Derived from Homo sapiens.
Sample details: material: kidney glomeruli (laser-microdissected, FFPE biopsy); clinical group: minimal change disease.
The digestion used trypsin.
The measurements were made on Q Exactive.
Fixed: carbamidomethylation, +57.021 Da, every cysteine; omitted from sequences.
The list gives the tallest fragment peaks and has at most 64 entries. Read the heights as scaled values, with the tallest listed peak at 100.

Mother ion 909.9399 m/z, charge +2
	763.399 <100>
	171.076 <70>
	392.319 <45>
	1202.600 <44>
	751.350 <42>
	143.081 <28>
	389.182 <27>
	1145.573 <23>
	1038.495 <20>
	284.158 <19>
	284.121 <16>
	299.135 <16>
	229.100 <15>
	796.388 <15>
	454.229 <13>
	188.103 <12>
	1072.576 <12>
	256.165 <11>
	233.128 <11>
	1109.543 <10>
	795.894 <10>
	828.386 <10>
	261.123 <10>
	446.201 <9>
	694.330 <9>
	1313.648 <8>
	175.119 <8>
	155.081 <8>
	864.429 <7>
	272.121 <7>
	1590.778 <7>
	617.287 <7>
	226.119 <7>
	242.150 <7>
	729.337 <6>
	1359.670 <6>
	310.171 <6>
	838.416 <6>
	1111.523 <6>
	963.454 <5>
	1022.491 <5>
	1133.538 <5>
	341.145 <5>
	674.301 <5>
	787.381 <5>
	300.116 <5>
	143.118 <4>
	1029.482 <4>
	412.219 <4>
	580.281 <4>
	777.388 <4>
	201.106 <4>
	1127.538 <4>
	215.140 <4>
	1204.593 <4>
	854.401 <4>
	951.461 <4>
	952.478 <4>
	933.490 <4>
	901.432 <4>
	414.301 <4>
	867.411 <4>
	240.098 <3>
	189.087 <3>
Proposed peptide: (+26)-MAPYQGPDAVPGALDYK, probability 40%; alternatively other, probability 60%
Precursor neutral mass: 1817.865 Da
Peak assignments:
* 201.11 = a(2)
* 226.12 = internal-PGA
* 229.10 = b(2)
* 242.15 = internal-GAL
* 284.12 = internal-PDA
* 310.17 = y(2)
* 341.15 = internal-GPDA
* 389.18 = internal-PYQ
* 446.20 = internal-PYQG
* 454.23 = internal-PGALD
* 617.29 = b(5)
* 674.30 = b(6)
* 763.40 = y(7)
* 787.38 = y(15)-NH3(2+)
* 795.89 = y(15)(2+)
* 796.39 = y(15)(2+) iso1
* 901.43 = p-NH3(2+)
* 933.49 = y(9)
* 1145.57 = y(11)
* 1202.60 = y(12)
* 1313.65 = y(13)-NH3
* 1590.78 = y(15)